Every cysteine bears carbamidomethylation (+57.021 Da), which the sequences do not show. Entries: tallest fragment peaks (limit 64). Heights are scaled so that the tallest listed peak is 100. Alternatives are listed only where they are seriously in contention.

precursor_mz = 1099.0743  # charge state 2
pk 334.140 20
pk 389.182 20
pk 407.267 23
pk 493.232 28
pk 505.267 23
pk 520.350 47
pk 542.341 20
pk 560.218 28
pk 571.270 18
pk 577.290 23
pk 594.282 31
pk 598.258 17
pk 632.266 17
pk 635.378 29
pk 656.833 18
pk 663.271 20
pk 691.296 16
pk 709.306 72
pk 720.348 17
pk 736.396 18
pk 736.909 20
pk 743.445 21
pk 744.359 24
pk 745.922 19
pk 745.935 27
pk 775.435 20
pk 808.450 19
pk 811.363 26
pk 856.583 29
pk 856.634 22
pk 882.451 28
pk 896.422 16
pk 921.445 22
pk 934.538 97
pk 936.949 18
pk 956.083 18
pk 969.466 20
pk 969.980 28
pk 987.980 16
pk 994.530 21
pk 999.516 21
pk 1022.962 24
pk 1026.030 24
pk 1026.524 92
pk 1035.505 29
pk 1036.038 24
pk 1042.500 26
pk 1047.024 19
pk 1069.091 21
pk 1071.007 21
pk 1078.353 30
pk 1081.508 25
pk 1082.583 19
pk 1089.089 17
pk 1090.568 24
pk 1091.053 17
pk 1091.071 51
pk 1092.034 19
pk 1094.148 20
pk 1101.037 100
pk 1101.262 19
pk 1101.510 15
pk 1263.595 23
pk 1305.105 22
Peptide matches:
1. YESLTDPTKLDNGKDLFIK - 0.99
Chemical formula: C99H157N23O33
Mass error: +1.2 ppm
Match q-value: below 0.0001
Precursor neutral mass: 2196.134 Da
Residues the ladder does not order: Y1-L4, P7-K9, L10-D11, N12-K14, F17-I18
Identified fragments:
mz,ion
407.267,y3
493.232,b4
520.350,y4
594.282,b5
635.378,y5
691.296,b6-H2O
709.306,b6
934.538,y8
1026.030,b18 2+
1035.505,b9
1090.568,precursor-NH3 2+
1091.071,precursor-NH3 2+ isotope

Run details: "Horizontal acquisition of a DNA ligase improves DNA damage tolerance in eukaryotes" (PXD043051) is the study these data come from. This sample is of Adineta vaga origin. Sample details: material: whole animal soluble protein extract. The protease used was trypsin. These spectra were measured on timsTOF Pro.